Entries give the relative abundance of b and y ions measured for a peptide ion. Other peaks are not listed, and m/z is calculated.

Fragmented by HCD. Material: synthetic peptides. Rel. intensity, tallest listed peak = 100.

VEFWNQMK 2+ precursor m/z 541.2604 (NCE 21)
mz 853.403 intens 100.0 [y6+]
mz 229.118 intens 80.0 [b2+]
mz 427.205 intens 30.0 [y6++]
mz 706.334 intens 25.0 [y5+]
mz 520.255 intens 13.0 [y4+]
mz 982.445 intens 13.0 [y7+]
mz 376.187 intens 10.0 [b3+]
mz 147.113 intens 5.0 [y1+]
mz 491.726 intens 4.0 [y7++]
mz 278.153 intens 3.0 [y2+]
mz 406.212 intens 2.0 [y3+]
mz 562.266 intens 2.0 [b4+]
mz 935.408 intens 2.0 [b7+]

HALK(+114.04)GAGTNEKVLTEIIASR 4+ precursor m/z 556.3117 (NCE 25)
mz 446.272 intens 100.0 [y4+]
mz 789.446 intens 83.0 [y7+]
mz 559.356 intens 71.0 [y5+]
mz 555.297 intens 68.0 [b15+++]
mz 688.399 intens 60.0 [y6+]
mz 333.188 intens 54.0 [y3+]
mz 478.600 intens 51.0 [b13+++]
mz 660.855 intens 51.0 [b12++]
mz 592.992 intens 48.0 [b16+++]
mz 512.283 intens 38.0 [b14+++]
mz 832.442 intens 34.0 [b15++]
mz 717.397 intens 33.0 [b13++]
mz 440.905 intens 29.0 [b12+++]
mz 611.320 intens 29.0 [b11++]
mz 902.531 intens 26.0 [y8+]
mz 888.984 intens 16.0 [b16++]
mz 767.920 intens 14.0 [b14++]
mz 262.151 intens 13.0 [y2+]
mz 395.227 intens 12.0 [y7++]
mz 280.182 intens 10.0 [y5++]
mz 451.769 intens 9.0 [y8++]
mz 223.640 intens 8.0 [y4++]
mz 630.686 intens 8.0 [b17+++]
mz 407.883 intens 7.0 [b11+++]
mz 209.103 intens 6.0 [b2+]
mz 621.347 intens 6.0 [b5+]
mz 654.365 intens 6.0 [b18+++]
mz 175.119 intens 4.0 [y1+]
mz 425.730 intens 4.0 [b8++]
mz 534.633 intens 4.0 [y15+++]
mz 1001.599 intens 4.0 [y9+]
mz 322.187 intens 3.0 [b3+]
mz 344.703 intens 3.0 [y6++]

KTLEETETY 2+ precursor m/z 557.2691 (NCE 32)
mz 182.081 intens 100.0 [y1+]
mz 283.129 intens 55.0 [y2+]
mz 831.409 intens 45.0 [b7+]
mz 932.457 intens 22.0 [b8+]
mz 702.367 intens 18.0 [b6+]
mz 601.319 intens 15.0 [b5+]
mz 472.277 intens 9.0 [b4+]
mz 343.234 intens 5.0 [b3+]
mz 230.150 intens 4.0 [b2+]
mz 466.732 intens 3.0 [b8++]

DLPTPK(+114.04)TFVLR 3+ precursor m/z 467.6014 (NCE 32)
mz 487.793 intens 100.0 [y7++]
mz 974.578 intens 37.0 [y7+]
mz 635.388 intens 22.0 [y5+]
mz 586.843 intens 16.0 [y9++]
mz 387.271 intens 15.0 [y3+]
mz 534.340 intens 15.0 [y4+]
mz 538.317 intens 12.0 [y8++]
mz 229.118 intens 10.0 [b2+]
mz 288.203 intens 9.0 [y2+]
mz 175.119 intens 7.0 [y1+]
mz 877.525 intens 7.0 [y6+]
mz 1075.626 intens 3.0 [y8+]
mz 439.266 intens 2.0 [y6++]

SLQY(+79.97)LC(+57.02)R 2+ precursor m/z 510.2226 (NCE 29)
mz 691.263 intens 100.0 [y4+]
mz 819.322 intens 80.0 [y5+]
mz 410.165 intens 47.0 [y5++]
mz 448.234 intens 34.0 [y3+]
mz 201.123 intens 32.0 [b2+]
mz 335.150 intens 26.0 [y2+]
mz 466.707 intens 19.0 [y6++]
mz 175.119 intens 18.0 [y1+]
mz 572.212 intens 6.0 [b4+]
mz 329.182 intens 3.0 [b3+]

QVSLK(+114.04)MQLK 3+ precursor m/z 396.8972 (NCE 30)
mz 519.296 intens 100.0 [y4+]
mz 260.197 intens 43.0 [y2+]
mz 147.113 intens 39.0 [y1+]
mz 761.434 intens 23.0 [y5+]
mz 388.255 intens 22.0 [y3+]
mz 381.221 intens 10.0 [y5++]
mz 228.134 intens 8.0 [b2+]
mz 437.763 intens 7.0 [y6++]
mz 315.166 intens 4.0 [b3+]
mz 260.152 intens 3.0 [y4++]
mz 481.279 intens 3.0 [y7++]
mz 961.550 intens 3.0 [y7+]

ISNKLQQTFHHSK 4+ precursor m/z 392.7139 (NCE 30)
mz 371.204 intens 100.0 [y3+]
mz 147.113 intens 84.1 [y1+]
mz 508.263 intens 77.8 [y4+]
mz 655.331 intens 74.6 [y5+]
mz 627.341 intens 69.8 [y10++]
mz 756.379 intens 69.8 [y6+]
mz 234.145 intens 66.7 [y2+]
mz 563.294 intens 63.5 [y9++]
mz 485.588 intens 60.3 [y12+++]
mz 884.437 intens 38.1 [y7+]
mz 443.261 intens 34.9 [b4+]
mz 201.123 intens 27.0 [b2+]
mz 506.752 intens 27.0 [y8++]
mz 684.363 intens 25.4 [y11++]
mz 445.570 intens 22.2 [b11+++]
mz 474.581 intens 22.2 [b12+++]
mz 254.635 intens 19.0 [y4++]
mz 456.577 intens 17.5 [y11+++]
mz 418.563 intens 15.9 [y10+++]
mz 1012.496 intens 15.9 [y8+]
mz 328.169 intens 7.9 [y5++]
mz 219.115 intens 4.8 [y5+++]